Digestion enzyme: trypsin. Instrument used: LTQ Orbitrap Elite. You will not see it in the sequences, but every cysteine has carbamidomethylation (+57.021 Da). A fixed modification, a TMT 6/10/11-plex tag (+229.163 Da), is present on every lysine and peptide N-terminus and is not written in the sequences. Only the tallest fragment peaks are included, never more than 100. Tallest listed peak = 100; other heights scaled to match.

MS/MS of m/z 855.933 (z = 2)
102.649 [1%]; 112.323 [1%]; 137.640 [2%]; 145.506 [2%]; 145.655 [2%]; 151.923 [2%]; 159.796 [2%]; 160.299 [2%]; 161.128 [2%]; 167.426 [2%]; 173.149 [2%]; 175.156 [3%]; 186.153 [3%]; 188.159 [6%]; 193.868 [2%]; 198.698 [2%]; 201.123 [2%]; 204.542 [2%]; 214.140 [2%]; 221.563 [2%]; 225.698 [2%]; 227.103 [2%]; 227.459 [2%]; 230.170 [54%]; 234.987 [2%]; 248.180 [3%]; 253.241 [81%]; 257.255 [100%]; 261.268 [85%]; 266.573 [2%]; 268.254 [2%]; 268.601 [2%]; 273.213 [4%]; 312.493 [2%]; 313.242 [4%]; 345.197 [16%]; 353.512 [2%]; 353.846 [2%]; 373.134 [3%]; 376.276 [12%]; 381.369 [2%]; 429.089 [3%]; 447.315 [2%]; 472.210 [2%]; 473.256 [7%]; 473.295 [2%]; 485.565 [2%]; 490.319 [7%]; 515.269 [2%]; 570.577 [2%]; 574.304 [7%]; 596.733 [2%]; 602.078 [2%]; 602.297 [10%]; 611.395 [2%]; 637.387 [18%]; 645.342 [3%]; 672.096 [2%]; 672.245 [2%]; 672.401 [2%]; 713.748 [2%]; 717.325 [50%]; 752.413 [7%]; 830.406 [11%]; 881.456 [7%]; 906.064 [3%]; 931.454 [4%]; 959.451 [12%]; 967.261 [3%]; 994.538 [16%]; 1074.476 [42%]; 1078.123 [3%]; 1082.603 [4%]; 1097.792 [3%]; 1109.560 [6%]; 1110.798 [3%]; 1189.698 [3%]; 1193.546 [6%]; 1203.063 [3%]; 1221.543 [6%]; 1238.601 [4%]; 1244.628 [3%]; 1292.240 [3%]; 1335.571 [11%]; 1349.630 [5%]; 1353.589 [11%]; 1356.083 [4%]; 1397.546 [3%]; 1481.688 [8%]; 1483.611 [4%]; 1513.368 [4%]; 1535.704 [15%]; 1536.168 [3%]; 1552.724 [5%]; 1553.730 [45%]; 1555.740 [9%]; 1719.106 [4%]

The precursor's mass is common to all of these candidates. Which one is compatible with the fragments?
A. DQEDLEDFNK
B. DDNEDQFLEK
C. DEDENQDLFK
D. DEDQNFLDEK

It's A: DQEDLEDFNK.

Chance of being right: 0.99
Assigned peaks:
  376.276 y1
  490.319 y2
  637.387 y3
  752.413 y4
  881.456 y5
  994.538 y6
  1109.560 y7
  1238.601 y8
  345.197 b1
  473.256 b2
  602.297 b3
  717.325 b4
  830.406 b5
  959.451 b6
  1074.476 b7
  1221.543 b8
  473.295 y2-NH3
  1349.630 y9-NH3
  574.304 a3
  931.454 a6
  1193.546 a8
  373.134 int(QED)
  230.170 intact tag